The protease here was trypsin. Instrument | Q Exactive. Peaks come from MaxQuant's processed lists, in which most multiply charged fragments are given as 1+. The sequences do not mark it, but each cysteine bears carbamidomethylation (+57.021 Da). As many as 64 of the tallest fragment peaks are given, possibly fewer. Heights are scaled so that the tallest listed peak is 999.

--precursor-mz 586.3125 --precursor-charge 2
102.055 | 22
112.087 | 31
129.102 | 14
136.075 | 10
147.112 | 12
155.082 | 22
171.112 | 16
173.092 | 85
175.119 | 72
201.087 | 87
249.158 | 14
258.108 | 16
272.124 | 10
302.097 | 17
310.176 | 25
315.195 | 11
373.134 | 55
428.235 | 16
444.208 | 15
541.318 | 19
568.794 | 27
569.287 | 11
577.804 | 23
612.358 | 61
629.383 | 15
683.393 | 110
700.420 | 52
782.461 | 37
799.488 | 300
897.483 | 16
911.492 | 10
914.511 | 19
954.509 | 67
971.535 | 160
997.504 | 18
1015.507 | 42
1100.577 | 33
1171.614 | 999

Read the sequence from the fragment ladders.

Precursor m/z = 586.3125, charge = 2+, neutral mass = 1170.610 Da.

Reading from the C-terminal end, the y series starts at water plus a proton (19.018):
y1 175.119: +156.101 = R
y? 629.383: +454.264 = a gap, left open
y? 700.420: +71.037 = A
y? 799.488: +99.068 = V
y? 914.511: +115.023 = D
y? 971.535: +57.024 = G
y? 1100.577: +129.042 = E
Intact peptide (MH+) less the final y ion: 71.04 = A

b series read N-terminus first; origin at a proton (1.007):
b2 201.087: +200.080 = possibly A + E (order not shown)
b3 258.108: +57.021 = G
b4 373.134: +115.026 = D
b? 997.504: +624.370 = a gap, left open
Gap between the last b ion and the whole peptide (MH+, less water): 156.10 = R

Together the steps give AEGDVA<454.264>R, with each open stretch written as its mass.

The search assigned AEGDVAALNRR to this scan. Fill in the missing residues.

454.264 = ALNR (calculated 454.265)
Its calculated mass is 1170.611 Da, and the precursor gives 1170.610.

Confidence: very strong, 99%
Peaks accounted for: imm(E) (102.055); imm(R-NH3) (112.087); internal VA (171.112); a2 (173.092); y1 (175.119); b2 (201.087); b3 (258.108); internal GDV (272.124); internal EGD (302.097); y5^2 (315.195); b4 (373.134); y3-NH3 (428.235); y4-NH3 (541.318); y5-NH3 (612.358); y5 (629.383); y6-NH3 (683.393); y6 (700.420); y7-NH3 (782.461); y7 (799.488); y8-NH3 (897.483); y8 (914.511); y9-NH3 (954.509); y9 (971.535); b10 (997.504); y10 (1100.577); precursor (1171.614)